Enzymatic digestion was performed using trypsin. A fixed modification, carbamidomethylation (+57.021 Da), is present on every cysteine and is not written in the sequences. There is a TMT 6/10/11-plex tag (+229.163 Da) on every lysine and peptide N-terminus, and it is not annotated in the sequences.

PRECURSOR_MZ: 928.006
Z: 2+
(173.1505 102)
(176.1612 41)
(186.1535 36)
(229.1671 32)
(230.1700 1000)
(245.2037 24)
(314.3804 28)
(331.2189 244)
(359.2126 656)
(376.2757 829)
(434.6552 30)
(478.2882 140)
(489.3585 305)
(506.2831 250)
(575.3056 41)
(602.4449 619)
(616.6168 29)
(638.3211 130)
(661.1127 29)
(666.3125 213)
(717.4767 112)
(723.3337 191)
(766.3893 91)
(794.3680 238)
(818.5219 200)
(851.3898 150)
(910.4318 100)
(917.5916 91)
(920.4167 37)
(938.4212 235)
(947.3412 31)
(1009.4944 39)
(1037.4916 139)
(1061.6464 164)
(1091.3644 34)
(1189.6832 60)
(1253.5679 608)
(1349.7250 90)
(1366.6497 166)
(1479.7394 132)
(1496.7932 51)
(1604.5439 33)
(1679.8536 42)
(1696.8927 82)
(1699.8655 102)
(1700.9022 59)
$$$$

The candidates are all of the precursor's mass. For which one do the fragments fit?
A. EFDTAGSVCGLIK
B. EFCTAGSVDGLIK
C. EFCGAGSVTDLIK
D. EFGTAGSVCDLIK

The answer is C.

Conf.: secure
Peak assignments: 376.2757 y1; 489.3585 y2; 602.4449 y3; 717.4767 y4; 818.5219 y5; 917.5916 y6; 1061.6464 y8; 1189.6832 y10; 1349.7250 y11; 1496.7932 y12; 359.2126 b1; 506.2831 b2; 666.3125 b3; 723.3337 b4; 794.3680 b5; 851.3898 b6; 938.4212 b7; 1037.4916 b8; 1253.5679 b10; 1366.6497 b11; 1479.7394 b12; 920.4167 b7-18; 331.2189 a1; 478.2882 a2; 638.3211 a3; 910.4318 a7; 1009.4944 a8; 230.1700 cleaved tag